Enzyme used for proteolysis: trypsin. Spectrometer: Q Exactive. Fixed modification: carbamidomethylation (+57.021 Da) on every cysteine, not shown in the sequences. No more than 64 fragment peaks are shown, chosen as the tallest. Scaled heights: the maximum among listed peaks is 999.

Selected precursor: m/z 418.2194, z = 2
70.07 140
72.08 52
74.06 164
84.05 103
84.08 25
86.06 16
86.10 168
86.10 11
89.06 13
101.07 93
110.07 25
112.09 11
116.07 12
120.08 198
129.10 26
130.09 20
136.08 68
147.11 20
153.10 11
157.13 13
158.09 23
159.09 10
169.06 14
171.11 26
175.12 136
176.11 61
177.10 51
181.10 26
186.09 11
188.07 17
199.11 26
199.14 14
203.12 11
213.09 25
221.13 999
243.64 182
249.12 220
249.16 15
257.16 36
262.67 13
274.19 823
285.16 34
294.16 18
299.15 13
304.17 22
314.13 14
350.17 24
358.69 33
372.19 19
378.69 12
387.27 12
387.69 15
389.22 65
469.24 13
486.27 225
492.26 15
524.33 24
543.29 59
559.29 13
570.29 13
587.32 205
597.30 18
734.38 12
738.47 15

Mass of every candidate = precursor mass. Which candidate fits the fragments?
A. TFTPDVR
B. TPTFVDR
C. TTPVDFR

Selected: A, TFTPDVR. The counts of b and y ions that match are 10 for A, 4 for B and 2 for C.

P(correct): 99%
Fragment annotation: 175.12 = y1 | 274.19 = y2 | 389.22 = y3 | 486.27 = y4 | 243.64 = y4²⁺ | 587.32 = y5 | 294.16 = y5²⁺ | 734.38 = y6 | 249.12 = b2 | 350.17 = b3 | 158.09 = y1-NH3 | 257.16 = y2-NH3 | 372.19 = y3-NH3 | 469.24 = y4-NH3 | 570.29 = y5-NH3 | 285.16 = y5-H2O²⁺ | 358.69 = y6-H2O²⁺ | 74.06 = a1 | 221.13 = a2 | 171.11 = internal TP-CO | 181.10 = internal TP-H2O | 199.11 = internal TP | 213.09 = internal PD | 314.13 = internal TPD | 70.07 = Imm-P | 72.08 = Imm-V | 112.09 = Imm-R-NH3 | 120.08 = Imm-F